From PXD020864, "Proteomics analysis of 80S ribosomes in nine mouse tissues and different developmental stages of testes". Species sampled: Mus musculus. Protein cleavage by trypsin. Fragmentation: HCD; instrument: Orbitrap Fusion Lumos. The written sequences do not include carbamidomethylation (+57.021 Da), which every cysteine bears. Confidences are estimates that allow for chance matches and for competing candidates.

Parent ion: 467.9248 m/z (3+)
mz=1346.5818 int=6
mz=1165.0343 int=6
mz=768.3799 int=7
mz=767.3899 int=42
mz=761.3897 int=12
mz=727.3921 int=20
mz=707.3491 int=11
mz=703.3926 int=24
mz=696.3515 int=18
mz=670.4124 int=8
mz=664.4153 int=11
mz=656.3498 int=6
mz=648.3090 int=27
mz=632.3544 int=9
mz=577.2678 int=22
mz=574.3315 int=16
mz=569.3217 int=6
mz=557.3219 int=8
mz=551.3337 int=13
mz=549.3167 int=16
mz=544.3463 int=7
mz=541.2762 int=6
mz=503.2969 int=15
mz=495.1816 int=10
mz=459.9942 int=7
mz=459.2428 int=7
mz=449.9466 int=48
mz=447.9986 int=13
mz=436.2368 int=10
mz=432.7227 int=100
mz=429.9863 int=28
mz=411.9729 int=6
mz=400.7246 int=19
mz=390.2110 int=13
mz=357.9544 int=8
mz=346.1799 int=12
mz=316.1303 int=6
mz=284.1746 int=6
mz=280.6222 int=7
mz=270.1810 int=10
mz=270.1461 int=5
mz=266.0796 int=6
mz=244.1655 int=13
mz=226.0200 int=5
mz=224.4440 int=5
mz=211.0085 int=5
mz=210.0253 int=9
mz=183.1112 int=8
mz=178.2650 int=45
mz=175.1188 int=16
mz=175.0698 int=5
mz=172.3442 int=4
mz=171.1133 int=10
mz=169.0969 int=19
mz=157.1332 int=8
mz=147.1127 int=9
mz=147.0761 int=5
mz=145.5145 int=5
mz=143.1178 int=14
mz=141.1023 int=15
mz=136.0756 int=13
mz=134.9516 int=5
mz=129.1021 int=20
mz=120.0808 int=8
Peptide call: APRPFSATALSQR
Conf.: confident
Alternative assignments: n/a
Modified residues: none
Chemical formula: C61H100N20O18
From protein: Receptor-type tyrosine-protein phosphatase N2 (Ptprn2, P80560)
Location: 268-280
Precursor neutral mass: 1400.753 Da
What each peak is: 120.0808 is imm(F) | 141.1023 is a2 | 169.0969 is b2 | 175.1188 is y1 | 390.2110 is y3 | 503.2969 is y4 | 569.3217 is b5 | 574.3315 is y5 | 656.3498 is b6 | 727.3921 is b7